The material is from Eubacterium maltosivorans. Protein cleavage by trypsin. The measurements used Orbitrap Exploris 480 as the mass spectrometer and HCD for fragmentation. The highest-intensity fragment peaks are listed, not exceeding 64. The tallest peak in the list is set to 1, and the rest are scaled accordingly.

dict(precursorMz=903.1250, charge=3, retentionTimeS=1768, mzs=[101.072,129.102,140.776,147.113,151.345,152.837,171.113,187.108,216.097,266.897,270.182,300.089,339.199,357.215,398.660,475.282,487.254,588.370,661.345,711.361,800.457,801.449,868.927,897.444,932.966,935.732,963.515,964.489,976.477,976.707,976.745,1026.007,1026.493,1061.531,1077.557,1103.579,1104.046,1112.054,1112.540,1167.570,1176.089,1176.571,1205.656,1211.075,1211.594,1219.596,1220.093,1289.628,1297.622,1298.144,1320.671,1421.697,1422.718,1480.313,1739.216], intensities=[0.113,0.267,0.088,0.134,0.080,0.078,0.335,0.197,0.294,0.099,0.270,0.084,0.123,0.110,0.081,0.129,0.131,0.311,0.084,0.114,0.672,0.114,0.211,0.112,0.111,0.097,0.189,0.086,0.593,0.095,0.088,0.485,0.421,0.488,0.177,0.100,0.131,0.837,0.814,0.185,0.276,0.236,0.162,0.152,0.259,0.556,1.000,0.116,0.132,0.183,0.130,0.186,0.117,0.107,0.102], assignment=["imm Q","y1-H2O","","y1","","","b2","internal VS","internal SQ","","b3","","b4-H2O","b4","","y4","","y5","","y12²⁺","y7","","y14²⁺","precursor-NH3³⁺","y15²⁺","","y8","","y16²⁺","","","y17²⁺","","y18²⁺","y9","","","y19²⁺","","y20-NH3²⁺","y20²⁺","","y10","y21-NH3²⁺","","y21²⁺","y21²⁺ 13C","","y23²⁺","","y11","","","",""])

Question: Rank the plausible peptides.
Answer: LGVSQTAVSQWETDKNYPDINTIK, 0.99

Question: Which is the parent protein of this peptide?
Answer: XRE family transcriptional regulator (CPZ25_005370, A0A4P9C5X8), residues 22 to 45.

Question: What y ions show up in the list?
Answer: y1, y4, y5, y7, y8, y9, y10, y11, y12, y14, y15, y16, y17, y18, y19, y20, y21 and y23.